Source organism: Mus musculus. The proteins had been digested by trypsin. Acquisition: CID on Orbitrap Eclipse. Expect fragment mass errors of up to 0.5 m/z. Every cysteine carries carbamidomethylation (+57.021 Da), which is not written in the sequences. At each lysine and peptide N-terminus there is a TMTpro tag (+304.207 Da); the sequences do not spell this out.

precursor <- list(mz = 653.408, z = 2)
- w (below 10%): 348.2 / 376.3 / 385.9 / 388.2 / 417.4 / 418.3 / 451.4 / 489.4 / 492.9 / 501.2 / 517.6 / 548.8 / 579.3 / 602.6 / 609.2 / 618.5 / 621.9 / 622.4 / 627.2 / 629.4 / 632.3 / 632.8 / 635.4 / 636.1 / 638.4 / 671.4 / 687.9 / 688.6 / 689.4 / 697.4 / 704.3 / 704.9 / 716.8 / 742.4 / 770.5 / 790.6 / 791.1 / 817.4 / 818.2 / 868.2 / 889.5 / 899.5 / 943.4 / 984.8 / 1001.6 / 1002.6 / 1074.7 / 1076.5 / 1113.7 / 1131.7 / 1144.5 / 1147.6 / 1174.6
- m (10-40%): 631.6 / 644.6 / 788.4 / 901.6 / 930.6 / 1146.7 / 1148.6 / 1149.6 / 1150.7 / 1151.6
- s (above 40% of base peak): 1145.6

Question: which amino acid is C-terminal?
Arginine, written R.

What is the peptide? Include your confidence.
{"ALLSVLTER": "very strong"}

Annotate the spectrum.
348.2 (a1), 376.3 (b1), 388.2 (y3-NH3), 489.4 (b2), 602.6 (b3), 644.6 (parent-H2O++), 671.4 (b4-H2O), 689.4 (b4), 704.3 (y6), 770.5 (b5-H2O), 788.4 (b5), 817.4 (y7), 901.6 (b6), 930.6 (y8), 1002.6 (b7), 1113.7 (b8-H2O), 1131.7 (b8)